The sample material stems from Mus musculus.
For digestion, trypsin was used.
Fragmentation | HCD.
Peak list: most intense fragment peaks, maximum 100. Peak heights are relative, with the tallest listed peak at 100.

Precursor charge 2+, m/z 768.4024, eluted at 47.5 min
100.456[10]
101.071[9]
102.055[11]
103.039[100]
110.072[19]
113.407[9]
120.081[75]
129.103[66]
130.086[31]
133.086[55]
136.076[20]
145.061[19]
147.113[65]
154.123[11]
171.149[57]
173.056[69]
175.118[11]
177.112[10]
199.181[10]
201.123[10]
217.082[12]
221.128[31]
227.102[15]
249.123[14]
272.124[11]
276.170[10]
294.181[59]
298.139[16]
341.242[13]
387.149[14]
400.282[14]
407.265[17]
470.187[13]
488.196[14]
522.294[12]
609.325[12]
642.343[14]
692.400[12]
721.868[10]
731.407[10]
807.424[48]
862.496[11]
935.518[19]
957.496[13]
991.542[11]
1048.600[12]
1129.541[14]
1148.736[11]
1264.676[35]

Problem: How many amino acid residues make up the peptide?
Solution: It has 13 residues.

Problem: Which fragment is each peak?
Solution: 147.113 [y1 +K], 294.181 [y2 +F], 407.265 [y3 +I], 522.294 [y4 +D], 692.400 [y6 +GI], 807.424 [y7 +D], 935.518 [y8 +K], 1048.600 [y9 +L], 1264.676 [y11 +DT], 173.056 [b1 +[Carbamyl]-E], 272.124 [b2 +V], 387.149 [b3 +D], 488.196 [b4 +T], 1129.541 [b10], 129.103 [y1-H2O], 130.086 [y1-NH3], 276.170 [y2-H2O], 470.187 [b4-H2O], 145.061 [a1], 217.082 [internal DT], 102.055 [imm. E], 120.081 [imm. F]

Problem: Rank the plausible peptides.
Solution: [Carbamyl]-EVDTLKDGIDIFK
P(correct): 90%

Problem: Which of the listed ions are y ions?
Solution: y1, y2, y3, y4, y6, y7, y8, y9 and y11.